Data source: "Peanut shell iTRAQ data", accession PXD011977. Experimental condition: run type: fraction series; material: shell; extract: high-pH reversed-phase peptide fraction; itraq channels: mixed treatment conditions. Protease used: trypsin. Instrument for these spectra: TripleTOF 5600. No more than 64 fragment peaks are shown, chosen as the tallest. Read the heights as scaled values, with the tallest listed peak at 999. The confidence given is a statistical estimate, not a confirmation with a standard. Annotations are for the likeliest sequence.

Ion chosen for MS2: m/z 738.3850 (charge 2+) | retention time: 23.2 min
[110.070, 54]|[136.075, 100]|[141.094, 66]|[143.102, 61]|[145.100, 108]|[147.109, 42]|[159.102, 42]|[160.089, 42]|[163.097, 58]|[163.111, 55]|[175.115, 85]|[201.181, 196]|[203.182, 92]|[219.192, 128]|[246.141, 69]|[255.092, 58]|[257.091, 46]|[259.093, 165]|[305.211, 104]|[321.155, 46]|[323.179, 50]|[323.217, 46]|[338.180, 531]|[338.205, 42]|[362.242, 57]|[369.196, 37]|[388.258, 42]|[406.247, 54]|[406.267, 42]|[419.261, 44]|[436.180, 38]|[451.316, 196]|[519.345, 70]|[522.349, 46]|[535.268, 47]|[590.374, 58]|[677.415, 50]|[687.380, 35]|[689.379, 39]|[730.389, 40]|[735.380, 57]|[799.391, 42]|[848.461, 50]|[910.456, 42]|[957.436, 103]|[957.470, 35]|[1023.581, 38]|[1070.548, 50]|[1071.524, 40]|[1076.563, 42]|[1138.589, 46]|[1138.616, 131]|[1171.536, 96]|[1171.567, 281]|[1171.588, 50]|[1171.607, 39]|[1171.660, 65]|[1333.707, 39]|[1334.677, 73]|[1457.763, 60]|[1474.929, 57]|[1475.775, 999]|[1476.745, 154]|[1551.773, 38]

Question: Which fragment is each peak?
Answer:
* 338.180 = y2 +YR
* 957.436 = y8
* 406.267 = b1 +[+304.2054]-T
* 519.345 = b2 +L
* 590.374 = b3 +A
* 677.415 = b4 +S
* 1023.581 = b7 +FAQ
* 1138.616 = b8 +D
* 321.155 = y2-NH3
* 436.180 = y3-NH3
* 1475.775 = p
* 136.075 = immonium Y
* 305.211 = whole tag

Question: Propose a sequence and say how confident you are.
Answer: [+304.2054]-TLASFAQDYR
ID confidence: secure

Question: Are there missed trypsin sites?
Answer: There are none.

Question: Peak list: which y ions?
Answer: y2 and y8.

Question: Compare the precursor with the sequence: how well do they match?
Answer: Calculated m/z: 738.3934; error: -11.4 ppm.

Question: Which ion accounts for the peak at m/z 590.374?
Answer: Peak at m/z 590.374, assigned b3: the first 3 residues (TLA), charge 1+.